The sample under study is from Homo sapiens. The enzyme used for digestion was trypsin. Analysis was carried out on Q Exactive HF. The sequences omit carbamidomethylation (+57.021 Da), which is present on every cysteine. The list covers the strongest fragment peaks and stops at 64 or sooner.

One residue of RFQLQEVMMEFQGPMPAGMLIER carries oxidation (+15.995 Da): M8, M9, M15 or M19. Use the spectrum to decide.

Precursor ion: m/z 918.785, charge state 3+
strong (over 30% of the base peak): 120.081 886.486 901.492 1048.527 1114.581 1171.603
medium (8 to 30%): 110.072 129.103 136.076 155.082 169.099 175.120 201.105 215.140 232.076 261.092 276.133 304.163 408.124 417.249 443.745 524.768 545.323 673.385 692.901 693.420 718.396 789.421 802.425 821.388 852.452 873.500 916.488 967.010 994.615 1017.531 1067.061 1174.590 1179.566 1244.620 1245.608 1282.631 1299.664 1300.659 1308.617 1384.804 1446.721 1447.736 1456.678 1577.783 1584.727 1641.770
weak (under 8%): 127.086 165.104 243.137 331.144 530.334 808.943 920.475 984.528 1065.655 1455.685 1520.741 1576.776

The modification is located at M8, i.e. RFQLQEVM[Oxidation]MEFQGPMPAGMLIER. The fragment evidence, b8²⁺ at 524.768 and b8 at 1048.527, agrees with M8 but not with M9. Checked against b8 at 1048.527, y10 at 1114.581 and y11 at 1171.603: M8 fits, no fit for M15. On the basis of y8 at 886.486, y10 at 1114.581 and y11 at 1171.603, the site that fits is M8, not M19.

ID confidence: confident
Labelled peaks:
120.081: imm(F)
127.086: int GP-CO
155.082: int GP
169.099: int PA
175.120: y1
215.140: int IE-CO
243.137: int IE
261.092: int ME
304.163: y2
417.249: y3
443.745: y8²⁺
524.768: b8²⁺
530.334: y4
545.323: b4
673.385: b5
718.396: y6
802.425: b6
873.500: a7
886.486: y8
901.492: b7
984.528: b8-CH4SO
1017.531: y9
1048.527: b8
1114.581: y10
1171.603: y11
1179.566: b9
1244.620: b10-CH4SO
1282.631: y12-NH3
1299.664: y12
1300.659: y12 13C
1308.617: b10
1446.721: y13
1447.736: y13 13C
1455.685: b11
1456.678: b11 13C
1576.776: b13-CH4SO
1577.783: b13-CH4SO 13C